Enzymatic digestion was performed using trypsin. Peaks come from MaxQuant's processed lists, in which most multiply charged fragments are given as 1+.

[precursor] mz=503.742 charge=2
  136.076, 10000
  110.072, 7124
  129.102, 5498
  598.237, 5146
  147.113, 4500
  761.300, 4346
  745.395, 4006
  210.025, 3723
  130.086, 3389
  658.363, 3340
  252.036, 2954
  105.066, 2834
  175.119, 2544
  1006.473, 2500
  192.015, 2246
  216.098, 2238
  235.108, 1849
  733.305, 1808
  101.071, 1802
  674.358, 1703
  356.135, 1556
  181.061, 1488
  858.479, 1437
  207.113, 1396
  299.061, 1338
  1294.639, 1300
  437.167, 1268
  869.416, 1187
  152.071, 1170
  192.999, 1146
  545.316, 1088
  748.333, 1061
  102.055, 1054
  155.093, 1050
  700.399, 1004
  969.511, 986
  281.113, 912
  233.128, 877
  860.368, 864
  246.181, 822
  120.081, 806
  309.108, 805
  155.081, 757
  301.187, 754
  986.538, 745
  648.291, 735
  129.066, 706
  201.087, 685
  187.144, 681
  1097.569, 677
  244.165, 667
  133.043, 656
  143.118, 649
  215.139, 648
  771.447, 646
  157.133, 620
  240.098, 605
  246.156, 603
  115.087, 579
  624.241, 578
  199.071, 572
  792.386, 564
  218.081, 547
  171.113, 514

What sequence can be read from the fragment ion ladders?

A neutral mass of 1005.469 Da follows from the precursor at m/z 503.742 with charge 2+.

Beginning at water plus a proton (19.018), read the y ions from the C-terminus:
y1 147.113: +128.095 = K
y2 246.181: +99.068 = V
y(n) 869.416: +623.235 = an unresolved gap
Step from the final y ion to the whole peptide (MH+): 137.06 = H

b ladder from the N-terminus, baseline proton = 1.007:
b(n) 356.135: +355.128 = an unresolved gap
b(n) 598.237: +242.102 = maybe N + Q; order not shown
b(n) 761.300: +163.063 = Y
b(n) 860.368: +99.068 = V
Going from the last b ion to the whole peptide (MH+ minus water): 128.10 = K

The complement of y 869.416 lies 218.07 from b 356.135: maybe A + M(+15.99), or M + S; order not shown

These steps get as far as H<218.07><242.102>YVK, leaving the gaps open.

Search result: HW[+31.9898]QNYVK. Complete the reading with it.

W[+31.9898] weighs 218.069, for the gap of 218.07.
QN weighs 242.102, for the gap of 242.102.
Peptide mass: 1005.467 Da (calculated).

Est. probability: 90%
Assigned peaks: 147.113 is y1, 246.181 is y2, 869.416 is y6, 356.135 is b2, 598.237 is b4, 761.300 is b5, 860.368 is b6, 129.102 is y1-H2O, 130.086 is y1-NH3, 733.305 is a5, 1006.473 is prec, 624.241 is int(W[+31.9898]QNY), 101.071 is imm Q, 110.072 is imm H, 136.076 is imm Y